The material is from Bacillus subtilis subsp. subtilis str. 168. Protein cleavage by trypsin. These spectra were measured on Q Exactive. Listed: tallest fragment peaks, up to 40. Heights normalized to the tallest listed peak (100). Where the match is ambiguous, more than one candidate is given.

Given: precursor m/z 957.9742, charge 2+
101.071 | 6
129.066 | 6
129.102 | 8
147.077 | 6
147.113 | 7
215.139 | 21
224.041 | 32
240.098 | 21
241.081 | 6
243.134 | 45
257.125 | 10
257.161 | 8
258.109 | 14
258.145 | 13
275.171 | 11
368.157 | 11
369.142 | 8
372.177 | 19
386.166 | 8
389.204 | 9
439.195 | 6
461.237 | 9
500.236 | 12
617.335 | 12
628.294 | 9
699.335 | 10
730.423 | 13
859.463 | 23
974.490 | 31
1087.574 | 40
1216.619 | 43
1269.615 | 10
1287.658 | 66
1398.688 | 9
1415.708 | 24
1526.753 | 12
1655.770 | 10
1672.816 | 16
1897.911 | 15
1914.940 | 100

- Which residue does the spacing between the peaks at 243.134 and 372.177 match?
  Subtraction gives 129.043, which matches the residue mass of glutamate (E) (129.043).

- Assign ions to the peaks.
  101.071 = Imm-Q; 129.102 = y1-H2O; 147.113 = y1; 215.139 = a2; 240.098 = internal EQ-H2O; 243.134 = b2; 257.125 = internal QQ; 257.161 = y2-H2O; 258.109 = internal EQ; 258.145 = y2-NH3; 275.171 = y2; 368.157 = internal EQQ-H2O; 372.177 = b3; 386.166 = internal EQQ; 461.237 = y4; 500.236 = b4; 617.335 = y5; 628.294 = b5; 699.335 = b6; 730.423 = y6; 859.463 = y7; 974.490 = y8; 1087.574 = y9; 1216.619 = y10; 1287.658 = y11; 1398.688 = y12-NH3; 1415.708 = y12; 1526.753 = y13-NH3; 1672.816 = y14; 1914.940 = parent

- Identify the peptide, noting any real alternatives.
  #1 IEEQQAELDEIRGEQK, firm